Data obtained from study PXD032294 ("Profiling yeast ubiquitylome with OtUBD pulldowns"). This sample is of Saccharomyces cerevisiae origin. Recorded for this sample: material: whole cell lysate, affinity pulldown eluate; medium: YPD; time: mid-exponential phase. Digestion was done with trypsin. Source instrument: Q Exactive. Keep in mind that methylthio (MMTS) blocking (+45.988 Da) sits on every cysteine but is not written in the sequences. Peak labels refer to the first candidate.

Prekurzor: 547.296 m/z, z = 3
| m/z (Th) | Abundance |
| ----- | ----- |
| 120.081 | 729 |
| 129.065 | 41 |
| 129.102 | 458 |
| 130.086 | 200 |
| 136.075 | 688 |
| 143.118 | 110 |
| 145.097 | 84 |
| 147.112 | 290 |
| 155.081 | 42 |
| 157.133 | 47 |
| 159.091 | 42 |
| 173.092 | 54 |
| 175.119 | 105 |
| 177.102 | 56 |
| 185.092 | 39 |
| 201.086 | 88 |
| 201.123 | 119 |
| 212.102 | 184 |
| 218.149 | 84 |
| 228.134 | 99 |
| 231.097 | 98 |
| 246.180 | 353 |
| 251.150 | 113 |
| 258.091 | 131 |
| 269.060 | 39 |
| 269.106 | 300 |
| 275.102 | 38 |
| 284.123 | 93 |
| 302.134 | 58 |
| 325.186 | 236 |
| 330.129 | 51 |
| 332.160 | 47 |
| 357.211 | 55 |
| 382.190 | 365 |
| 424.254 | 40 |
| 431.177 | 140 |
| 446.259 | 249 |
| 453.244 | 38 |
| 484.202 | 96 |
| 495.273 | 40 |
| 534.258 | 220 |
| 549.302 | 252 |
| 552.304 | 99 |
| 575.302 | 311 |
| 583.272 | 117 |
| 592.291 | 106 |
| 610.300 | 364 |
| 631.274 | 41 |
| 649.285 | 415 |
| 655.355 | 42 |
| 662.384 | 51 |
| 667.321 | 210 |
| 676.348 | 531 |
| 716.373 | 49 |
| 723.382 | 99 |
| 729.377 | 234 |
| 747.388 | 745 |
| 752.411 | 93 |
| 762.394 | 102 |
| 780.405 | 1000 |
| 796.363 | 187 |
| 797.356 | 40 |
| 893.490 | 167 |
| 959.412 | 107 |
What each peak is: y1 +K (147.112), y2 +V (246.180), y4 +AE (446.259), y5 +E (575.302), y6 +T (676.348), y7 +A (747.388), b2 +MH (269.106), b3 +L (382.190), b4 +I (495.273), b5 +D (610.300), b6 +L (723.382), b7 +G (780.405), b8 +I (893.490), y1-H2O (129.102), y1-NH3 (130.086), y3-H2O (357.211), y7-H2O (729.377), b5-H2O (592.291), b7-H2O (762.394), a7 (752.411), internal AT-CO (145.097), internal AT-H2O (155.081), internal AT (173.092), internal EA (201.086), internal TE (231.097), internal HL (251.150), internal ATE-H2O (284.123), internal ATE (302.134), internal EAE (330.129), internal TEAE (431.177)
Best candidate: MHLIDLGIATEAEVK (confidence 99%)
Mods: none; Molecular formula: C72H122N18O23S; Protein match: Pyruvate dehydrogenase E1 component subunit alpha, mitochondrial (PDA1, P16387); Position in protein: 342-356; Species: Saccharomyces cerevisiae; Observed mass: 1638.866 Da; Residues whose order the peaks leave open: M1-H2, A12-E13